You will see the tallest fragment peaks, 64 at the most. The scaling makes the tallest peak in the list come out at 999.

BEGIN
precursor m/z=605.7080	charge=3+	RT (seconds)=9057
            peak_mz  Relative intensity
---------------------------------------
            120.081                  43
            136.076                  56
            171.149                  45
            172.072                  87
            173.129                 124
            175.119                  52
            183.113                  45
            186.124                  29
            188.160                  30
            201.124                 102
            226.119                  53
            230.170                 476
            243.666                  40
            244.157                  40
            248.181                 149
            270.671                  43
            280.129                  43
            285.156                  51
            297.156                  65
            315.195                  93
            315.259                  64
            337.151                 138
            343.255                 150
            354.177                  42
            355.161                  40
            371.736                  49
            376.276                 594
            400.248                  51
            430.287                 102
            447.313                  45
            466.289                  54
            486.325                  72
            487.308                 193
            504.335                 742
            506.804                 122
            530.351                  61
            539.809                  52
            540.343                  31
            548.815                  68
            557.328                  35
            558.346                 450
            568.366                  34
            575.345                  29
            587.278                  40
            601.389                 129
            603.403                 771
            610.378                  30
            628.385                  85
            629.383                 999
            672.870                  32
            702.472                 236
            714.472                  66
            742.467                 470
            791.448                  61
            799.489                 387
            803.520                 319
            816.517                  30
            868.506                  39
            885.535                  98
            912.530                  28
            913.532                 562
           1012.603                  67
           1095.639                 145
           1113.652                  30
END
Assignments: 376.28 (y1 +K(tmt)), 504.34 (y2 +Q), 603.40 (y3 +V), 702.47 (y4 +V), 803.52 (y5 +T), 343.26 (b1 +(tmt)-L), 430.29 (b2 +S), 558.35 (b3 +Q), 629.38 (b4 +A), 742.47 (b5 +L), 799.49 (b6 +G), 913.53 (b7 +N), 1012.60 (b8 +V), 1113.65 (b9 +T), 486.33 (y2-H2O), 487.31 (y2-NH3), 244.16 (y2-NH3^2), 1095.64 (b9-H2O), 315.26 (a1), 530.35 (a3), 601.39 (a4), 714.47 (a5), 885.54 (a7), 172.07 (int GN), 173.13 (int VT-CO), 183.11 (int VT-H2O), 201.12 (int VT), 285.16 (int LGN), 230.17 (cleaved tag)
Hits:
* (tmt)-LSQALGNVTVVQK(tmt): 0.99
Mods: a TMT 6/10/11-plex tag on the N-terminus and a TMT 6/10/11-plex tag on K13; Elemental formula: C75[13C]8H145N19[15N]2O23; Matched intensity: 80%; Cleavages seen: 12 of 12; Protein match: ATP-dependent (S)-NAD(P)H-hydrate dehydratase (NAXD, Q8IW45); Location: 234-246; Protein's organism: Homo sapiens; Measured neutral mass: 1814.102 Da; Stretches of unproven order: none

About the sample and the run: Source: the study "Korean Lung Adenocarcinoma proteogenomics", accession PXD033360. Species sampled: Homo sapiens. Sample conditions: material: lung tissue; clinical group: never-smoker lung adenocarcinoma without EGFR or ALK alteration; extract: tryptic peptides, high-pH reversed-phase fraction, global proteome; fraction: 22. enzyme=trypsin. Acquired on Q Exactive with HCD.